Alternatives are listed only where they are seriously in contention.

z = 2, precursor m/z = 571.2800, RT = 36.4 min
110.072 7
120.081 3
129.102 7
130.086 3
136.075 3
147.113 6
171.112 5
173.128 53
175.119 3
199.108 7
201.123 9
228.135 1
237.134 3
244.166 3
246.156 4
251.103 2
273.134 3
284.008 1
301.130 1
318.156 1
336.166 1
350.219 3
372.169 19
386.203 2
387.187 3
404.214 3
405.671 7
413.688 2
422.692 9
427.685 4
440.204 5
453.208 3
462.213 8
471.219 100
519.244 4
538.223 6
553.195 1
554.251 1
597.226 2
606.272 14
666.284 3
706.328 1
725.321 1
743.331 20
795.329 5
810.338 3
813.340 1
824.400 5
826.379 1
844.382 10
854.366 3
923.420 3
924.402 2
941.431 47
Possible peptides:
1. SIPTHSDQEK - 0.99
Chemical formula: C47H76N14O19
Calculated monoisotopic mass: 1140.5411 Da
Mass error: +3.8 ppm
Bond coverage: 7 of 9
Source protein: AT-rich interactive domain-containing protein 4B (ARID4B, Q4LE39)
Organism: Homo sapiens
Observed mass: 1140.545 Da
Identified fragments: 110.072 Imm-H | 129.102 y1-H2O | 130.086 y1-NH3 | 147.113 y1 | 171.112 int(PT-CO) | 173.128 a2 | 199.108 int(PT) | 201.123 b2 | 318.156 int(PTH-H2O) | 336.166 int(PTH) | 372.169 y6^2+ | 386.203 y3-H2O | 387.187 y3-NH3 | 404.214 y3 | 413.688 y7-H2O^2+ | 422.692 y7^2+ | 462.213 y8-H2O^2+ | 471.219 y8^2+ | 519.244 y4 | 538.223 int(PTHSD) | 606.272 y5 | 666.284 int(PTHSDQ) | 725.321 y6-H2O | 743.331 y6 | 844.382 y7 | 923.420 y8-H2O | 924.402 y8-NH3 | 941.431 y8

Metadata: The sample was taken from Homo sapiens. Fragmentation was done with HCD.